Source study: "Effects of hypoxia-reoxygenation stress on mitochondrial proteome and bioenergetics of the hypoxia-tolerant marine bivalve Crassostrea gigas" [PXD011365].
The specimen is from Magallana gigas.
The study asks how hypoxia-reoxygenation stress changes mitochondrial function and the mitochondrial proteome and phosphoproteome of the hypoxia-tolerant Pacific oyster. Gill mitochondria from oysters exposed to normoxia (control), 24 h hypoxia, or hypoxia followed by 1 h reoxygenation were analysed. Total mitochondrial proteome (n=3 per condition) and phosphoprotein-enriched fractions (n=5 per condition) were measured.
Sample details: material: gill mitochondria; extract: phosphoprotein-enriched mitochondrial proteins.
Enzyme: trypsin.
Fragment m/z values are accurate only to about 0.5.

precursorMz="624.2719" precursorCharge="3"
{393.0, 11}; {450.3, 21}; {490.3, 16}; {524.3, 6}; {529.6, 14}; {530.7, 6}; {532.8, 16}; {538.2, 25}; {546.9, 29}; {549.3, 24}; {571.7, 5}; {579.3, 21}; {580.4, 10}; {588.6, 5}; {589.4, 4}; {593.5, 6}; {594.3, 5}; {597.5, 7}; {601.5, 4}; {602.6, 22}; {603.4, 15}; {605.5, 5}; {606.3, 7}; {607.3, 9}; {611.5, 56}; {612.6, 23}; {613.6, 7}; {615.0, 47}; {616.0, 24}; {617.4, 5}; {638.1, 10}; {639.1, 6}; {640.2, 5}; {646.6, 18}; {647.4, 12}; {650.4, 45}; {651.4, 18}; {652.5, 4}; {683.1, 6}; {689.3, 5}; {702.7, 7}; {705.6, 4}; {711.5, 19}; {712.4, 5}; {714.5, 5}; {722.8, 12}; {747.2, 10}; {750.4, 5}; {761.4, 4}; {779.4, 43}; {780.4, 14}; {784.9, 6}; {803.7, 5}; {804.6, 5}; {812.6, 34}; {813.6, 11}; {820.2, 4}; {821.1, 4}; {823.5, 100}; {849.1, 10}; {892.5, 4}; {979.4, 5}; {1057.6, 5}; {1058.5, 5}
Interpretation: SC(cam)MENKNDLEAEFQR
Match confidence: very strong
PTMs: carbamidomethylation on C2 | Elemental formula: C75H119N23O29S2 | Theoretical neutral mass: 1869.7985 Da | Error: -2.5 ppm | From protein: Secreted protein (A0A8W8LQX9) | Organism: Magallana gigas | Precursor neutral mass: 1869.794 Da
Marked peaks: y3 450.3, b8++ 490.3, b9++ 546.9, y4 579.3, y4 isotope 580.4, b10++ 611.5, y5 650.4, y5 isotope 651.4, b12++ 711.5, y12++ 747.2, b6 750.4, y6-H2O 761.4, y6 779.4, y6 isotope 780.4, b13++ 784.9, y13++ 812.6, b14++ 849.1, b8 979.4